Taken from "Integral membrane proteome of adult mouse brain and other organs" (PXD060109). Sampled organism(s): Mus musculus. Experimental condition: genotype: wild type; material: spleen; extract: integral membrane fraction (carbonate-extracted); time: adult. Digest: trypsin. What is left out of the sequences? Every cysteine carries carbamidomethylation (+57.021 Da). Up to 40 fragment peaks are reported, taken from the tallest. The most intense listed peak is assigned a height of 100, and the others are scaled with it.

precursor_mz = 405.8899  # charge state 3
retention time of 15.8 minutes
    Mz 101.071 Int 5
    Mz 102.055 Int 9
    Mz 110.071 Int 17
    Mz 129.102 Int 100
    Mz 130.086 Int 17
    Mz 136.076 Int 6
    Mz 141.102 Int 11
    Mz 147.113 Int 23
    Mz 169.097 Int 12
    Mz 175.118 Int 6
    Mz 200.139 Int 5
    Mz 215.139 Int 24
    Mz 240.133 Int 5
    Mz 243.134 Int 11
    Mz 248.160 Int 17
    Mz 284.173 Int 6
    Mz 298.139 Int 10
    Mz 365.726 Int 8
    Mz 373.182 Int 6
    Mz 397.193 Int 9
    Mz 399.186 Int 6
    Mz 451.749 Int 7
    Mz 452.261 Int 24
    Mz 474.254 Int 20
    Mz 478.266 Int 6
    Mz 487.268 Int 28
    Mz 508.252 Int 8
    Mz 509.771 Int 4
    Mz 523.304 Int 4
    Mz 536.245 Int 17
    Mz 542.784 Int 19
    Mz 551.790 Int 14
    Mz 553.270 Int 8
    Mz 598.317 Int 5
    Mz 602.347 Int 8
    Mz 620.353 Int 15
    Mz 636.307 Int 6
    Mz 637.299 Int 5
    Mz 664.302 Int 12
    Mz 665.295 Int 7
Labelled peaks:
y1+ 147.113
y2+ 248.160
y4+ 474.254
y5+ 602.347
y6++ 365.726
y8++ 451.749
y9++ 487.268
y10++ 551.790
b2+ 243.134
y1-H2O+ 129.102
y1-NH3+ 130.086
y9-H2O++ 478.266
y10-H2O++ 542.784
a2+ 215.139
imm E 102.055
Proposed peptide: LEAGDKKPETK
Match confidence: 99%
Modified residues: none
Theoretical neutral mass: 1214.6507 Da
Mass error: -2.3 ppm
Matched intensity: 58%
Organism: Mus musculus